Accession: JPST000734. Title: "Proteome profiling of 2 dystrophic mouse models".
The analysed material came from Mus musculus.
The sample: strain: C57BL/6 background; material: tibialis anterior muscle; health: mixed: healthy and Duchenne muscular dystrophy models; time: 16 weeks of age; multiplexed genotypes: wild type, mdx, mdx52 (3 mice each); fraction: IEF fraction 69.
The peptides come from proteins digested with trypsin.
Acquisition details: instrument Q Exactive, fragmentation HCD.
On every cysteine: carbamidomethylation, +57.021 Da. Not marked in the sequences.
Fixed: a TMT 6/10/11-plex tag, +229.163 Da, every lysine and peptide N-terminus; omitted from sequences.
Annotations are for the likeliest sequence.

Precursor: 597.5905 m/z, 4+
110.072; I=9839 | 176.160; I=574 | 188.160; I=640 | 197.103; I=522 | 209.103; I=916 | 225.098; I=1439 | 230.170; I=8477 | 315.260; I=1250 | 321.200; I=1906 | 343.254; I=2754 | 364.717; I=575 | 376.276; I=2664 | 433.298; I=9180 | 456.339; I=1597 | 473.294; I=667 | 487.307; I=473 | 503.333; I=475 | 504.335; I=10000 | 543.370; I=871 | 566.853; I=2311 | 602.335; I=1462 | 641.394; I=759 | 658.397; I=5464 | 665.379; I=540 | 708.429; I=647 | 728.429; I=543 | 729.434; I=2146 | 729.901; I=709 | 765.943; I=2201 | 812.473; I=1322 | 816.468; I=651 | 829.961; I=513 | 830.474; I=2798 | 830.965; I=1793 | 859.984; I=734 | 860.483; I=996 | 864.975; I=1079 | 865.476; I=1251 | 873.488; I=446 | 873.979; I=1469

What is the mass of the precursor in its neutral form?
With 1.00728 as the proton mass, (m/z − 1.00728) × 4 = 2386.333 Da.

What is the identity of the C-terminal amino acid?
K, lysine.

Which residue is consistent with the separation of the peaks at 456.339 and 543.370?
Observed difference: 87.031. Matching residue: serine (S). Residue mass: 87.032.

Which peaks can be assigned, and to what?
376.276 → y1
433.298 → y2
504.335 → y3
641.394 → y4
321.200 → y4^2
728.429 → y5
364.717 → y5^2
665.379 → y8^2
729.901 → y9^2
829.961 → y11^2
865.476 → y12^2
343.254 → b1
456.339 → b2
543.370 → b3
658.397 → b4
729.434 → b5
708.429 → b9^2
765.943 → b10^2
873.979 → b12^2
487.307 → y3-NH3
812.473 → b6-H2O
864.975 → b12-H2O^2
315.260 → a1
197.103 → int SH-CO
209.103 → int HA
225.098 → int SH
473.294 → int KD
602.335 → int EKD
110.072 → imm(H)
230.170 → tag ion

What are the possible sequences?
LLSDATVEKDESHAGK
Confidence in the match: confident